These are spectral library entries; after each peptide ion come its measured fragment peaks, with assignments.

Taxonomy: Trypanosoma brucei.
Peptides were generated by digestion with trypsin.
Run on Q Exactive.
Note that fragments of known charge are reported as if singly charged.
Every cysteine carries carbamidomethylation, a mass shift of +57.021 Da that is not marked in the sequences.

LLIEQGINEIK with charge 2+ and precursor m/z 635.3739
(101.071, 8.4) = Q immonium
(102.055, 23.5) = E immonium
(110.072, 13.2)
(120.081, 18.4)
(129.066, 9.7)
(129.103, 18.8) = y1-H2O
(130.087, 8.8) = y1-NH3
(136.076, 10.4)
(143.118, 21.7)
(147.113, 18.1) = y1
(197.129, 31.1)
(199.181, 100.0) = a2
(202.082, 9.2)
(204.135, 13.5)
(215.139, 33.7) = internal-IE-CO
(227.176, 89.2) = b2
(230.078, 18.7)
(243.134, 17.8) = internal-IE
(260.197, 11.3) = y2
(503.283, 23.6) = y4
(506.259, 9.9)
(590.326, 17.9)
(653.287, 8.8)
(661.363, 16.5)
(673.389, 43.4) = y6
(758.419, 44.7)
(784.416, 35.8) = y7-NH3
(801.446, 32.6) = y7
(843.445, 18.7)
(845.455, 8.6)
(869.371, 9.0)
(912.482, 11.9) = y8-H2O
(913.469, 8.7) = y8-NH3
(930.490, 70.2) = y8
(932.484, 17.6)
(1043.574, 69.4) = y9
(1045.567, 9.5)
(1187.676, 10.8)
(1496.877, 23.5)
(1560.882, 15.8)
Assignment confidence: firm

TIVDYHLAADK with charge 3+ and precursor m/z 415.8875
(101.071, 13.0)
(110.072, 24.3) = H immonium
(115.087, 11.6)
(120.081, 61.6)
(129.103, 29.2) = y1-H2O
(130.086, 17.5) = y1-NH3
(133.061, 19.2)
(136.076, 21.5) = Y immonium
(143.118, 92.7)
(147.113, 24.6) = y1
(171.113, 32.6)
(173.129, 100.0)
(175.119, 22.6)
(177.102, 10.5)
(185.165, 15.9)
(187.144, 89.6) = a2
(199.181, 48.5)
(201.124, 30.3)
(215.140, 11.9) = b2
(227.176, 16.9)
(233.165, 20.1)
(336.088, 27.0)
(385.220, 10.6)
(404.215, 10.8) = y4
(423.709, 12.0)
(432.257, 18.5)
(517.303, 16.5) = y5
(545.343, 10.2)
(573.288, 20.1)
(587.351, 10.4)
(631.377, 12.2)
(632.372, 82.1)
(654.359, 18.3) = y6
(699.342, 59.2)
(813.459, 12.8)
(817.419, 14.2) = y7
(846.410, 60.7)
(932.448, 21.2) = y8
(959.492, 12.9)
(1031.512, 14.6) = y9
Assignment confidence: firm

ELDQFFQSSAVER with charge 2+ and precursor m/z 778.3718
(101.071, 40.6) = Q immonium
(102.056, 13.1) = a1
(104.053, 10.2)
(110.072, 25.7)
(120.081, 91.6) = F immonium
(129.102, 57.7)
(130.087, 14.1)
(136.076, 98.7)
(141.102, 10.7)
(147.113, 37.0)
(155.082, 11.7)
(175.119, 83.2) = y1
(197.128, 34.6)
(198.088, 11.7)
(213.160, 17.0)
(215.139, 43.6) = a2
(219.150, 11.2)
(225.121, 13.6) = b2-H2O
(242.151, 10.6)
(243.135, 17.7) = b2
(244.093, 43.8) = internal-DQ
(283.145, 79.6)
(311.140, 62.9)
(340.151, 17.0) = b3-H2O
(357.178, 14.4) = internal-LDQ
(385.170, 16.1)
(468.212, 18.3) = b4-H2O
(561.292, 12.9) = y5
(637.968, 18.1)
(648.329, 39.7) = y6
(669.078, 13.2)
(776.385, 40.9) = y7
(859.889, 10.1)
(923.464, 100.0) = y8
(924.456, 28.3)
(1070.530, 84.0) = y9
(1073.583, 23.6)
(1143.623, 10.3)
(1144.614, 36.9)
(1242.678, 26.6)
Assignment confidence: firm

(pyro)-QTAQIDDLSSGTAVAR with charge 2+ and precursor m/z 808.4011
(101.071, 11.3) = Q immonium
(120.081, 5.3)
(129.103, 13.0)
(136.076, 10.6)
(147.077, 3.6)
(175.119, 14.0) = y1
(185.165, 13.7)
(200.103, 33.6) = internal-AQ
(238.119, 19.8)
(244.093, 6.7)
(244.166, 4.6)
(246.156, 23.7) = y2
(266.114, 17.4) = b3-H2O
(268.168, 4.7)
(284.123, 10.4) = b3
(301.151, 35.6) = internal-TAQ
(315.130, 7.5)
(345.222, 8.8) = y3
(371.139, 5.0)
(384.189, 8.4) = a4
(412.182, 76.8) = b4
(416.261, 12.0) = y4
(480.245, 3.5) = y10-NH3^2+
(497.271, 7.8) = a5
(525.268, 22.2) = b5
(574.330, 12.8) = y6
(661.364, 28.6) = y7
(748.397, 72.2) = y8
(755.315, 7.2) = b7
(861.475, 35.5) = y9
(887.394, 4.6)
(976.510, 31.4) = y10
(1046.562, 6.8)
(1073.515, 7.3) = y11-H2O
(1091.533, 100.0) = y11
(1093.521, 3.5)
(1117.596, 33.2)
(1188.630, 6.6)
(1204.627, 24.0) = y12
(1205.613, 9.5)
Assignment confidence: firm

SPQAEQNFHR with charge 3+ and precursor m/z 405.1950
(101.072, 31.3) = Q immonium
(102.056, 37.0) = E immonium
(110.072, 34.4) = H immonium
(120.081, 27.7) = F immonium
(129.103, 92.8)
(130.087, 14.1)
(136.076, 22.0)
(147.113, 15.8)
(155.082, 12.9)
(157.097, 32.7) = a2
(175.119, 85.7) = y1
(183.113, 29.1)
(185.092, 12.9) = b2
(199.181, 37.9)
(201.124, 27.7)
(226.119, 28.1)
(229.118, 13.5)
(304.162, 48.1)
(312.179, 26.7) = y2
(329.193, 35.2)
(450.767, 25.5)
(459.247, 24.1) = y3
(506.241, 15.4) = y8-H2O^2+
(524.297, 13.0)
(542.306, 21.2)
(573.273, 38.9)
(631.269, 100.0)
(701.354, 12.5) = y5
(789.424, 12.6)
(901.426, 22.7) = y7
(987.560, 66.4)
(988.430, 15.3)
(995.436, 22.9)
(999.523, 20.9)
(1012.463, 35.9) = y8-NH3
(1017.538, 13.1)
(1030.572, 28.0)
(1101.612, 53.5)
(1109.513, 34.0) = y9-NH3
(1126.539, 22.6) = y9
Assignment confidence: firm